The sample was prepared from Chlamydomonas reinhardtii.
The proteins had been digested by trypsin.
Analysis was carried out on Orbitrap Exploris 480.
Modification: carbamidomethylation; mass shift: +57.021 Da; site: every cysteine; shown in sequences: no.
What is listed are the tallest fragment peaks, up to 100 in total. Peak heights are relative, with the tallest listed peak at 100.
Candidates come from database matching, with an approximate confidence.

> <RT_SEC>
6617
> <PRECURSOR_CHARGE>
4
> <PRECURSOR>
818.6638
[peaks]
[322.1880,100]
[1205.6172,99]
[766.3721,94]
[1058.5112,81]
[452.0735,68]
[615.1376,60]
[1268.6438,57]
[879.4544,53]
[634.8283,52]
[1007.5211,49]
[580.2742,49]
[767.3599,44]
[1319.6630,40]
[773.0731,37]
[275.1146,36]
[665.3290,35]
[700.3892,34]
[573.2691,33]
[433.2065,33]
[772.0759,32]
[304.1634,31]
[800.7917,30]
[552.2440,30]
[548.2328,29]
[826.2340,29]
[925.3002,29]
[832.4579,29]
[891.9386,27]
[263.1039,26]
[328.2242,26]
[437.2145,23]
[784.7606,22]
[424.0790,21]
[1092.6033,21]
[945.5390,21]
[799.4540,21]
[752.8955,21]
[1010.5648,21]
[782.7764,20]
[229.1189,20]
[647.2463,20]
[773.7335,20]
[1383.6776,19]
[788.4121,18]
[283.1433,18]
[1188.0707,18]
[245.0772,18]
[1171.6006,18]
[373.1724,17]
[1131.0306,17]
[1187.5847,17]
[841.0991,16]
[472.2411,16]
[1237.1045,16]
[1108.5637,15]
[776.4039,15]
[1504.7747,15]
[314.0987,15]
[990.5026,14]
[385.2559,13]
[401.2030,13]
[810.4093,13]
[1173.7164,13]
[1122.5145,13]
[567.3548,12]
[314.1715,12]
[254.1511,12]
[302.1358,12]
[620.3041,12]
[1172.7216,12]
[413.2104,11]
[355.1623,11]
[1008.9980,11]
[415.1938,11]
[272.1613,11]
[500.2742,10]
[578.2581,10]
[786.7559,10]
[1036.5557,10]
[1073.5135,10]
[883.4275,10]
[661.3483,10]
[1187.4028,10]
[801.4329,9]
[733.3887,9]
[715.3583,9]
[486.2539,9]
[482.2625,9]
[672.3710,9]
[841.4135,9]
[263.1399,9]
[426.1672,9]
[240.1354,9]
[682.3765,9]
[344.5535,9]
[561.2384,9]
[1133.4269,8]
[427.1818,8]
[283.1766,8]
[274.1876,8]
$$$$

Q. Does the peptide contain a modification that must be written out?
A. No reportable modification.

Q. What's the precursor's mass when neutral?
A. M = (m/z − 1.00728) × 4 = 3270.626 Da.

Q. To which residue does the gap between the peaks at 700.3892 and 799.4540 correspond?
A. The separation is 99.0648, consistent with valine (V) at residue mass 99.0684.

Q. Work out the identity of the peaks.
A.
  322.1880 y2
  1205.6172 y10
  766.3721 y6
  879.4544 y7
  1007.5211 y8
  1319.6630 y11
  665.3290 y5
  700.3892 b7
  552.2440 y4
  891.9386 y15++
  328.2242 b3
  437.2145 y3
  799.4540 b8
  752.8955 y13++
  373.1724 ASVD internal
  1131.0306 y19++
  1187.5847 y20++
  1237.1045 y21++
  1108.5637 y9
  1504.7747 y13
  990.5026 y8-NH3
  401.2030 SVDV internal
  810.4093 y14++
  1122.5145 y19-NH3++
  567.3548 b6-H2O
  314.1715 VDV internal
  254.1511 LAS-H2O internal
  302.1358 SVD internal
  1008.9980 y17++
  415.1938 DGKN internal
  272.1613 LAS internal
  1073.5135 y18++
  883.4275 y15-NH3++
  426.1672 FYD internal
  682.3765 b7-H2O

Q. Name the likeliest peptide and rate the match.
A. TILASVDVVIDESFYDGKNPTQITLDDFR
Probability: 99%

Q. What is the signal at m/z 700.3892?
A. m/z 700.3892 corresponds to b7, i.e. the first 7 residues (TILASVD), charge 1+.

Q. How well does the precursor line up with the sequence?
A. The m/z calculates to 818.6647, so the error is -1.1 ppm.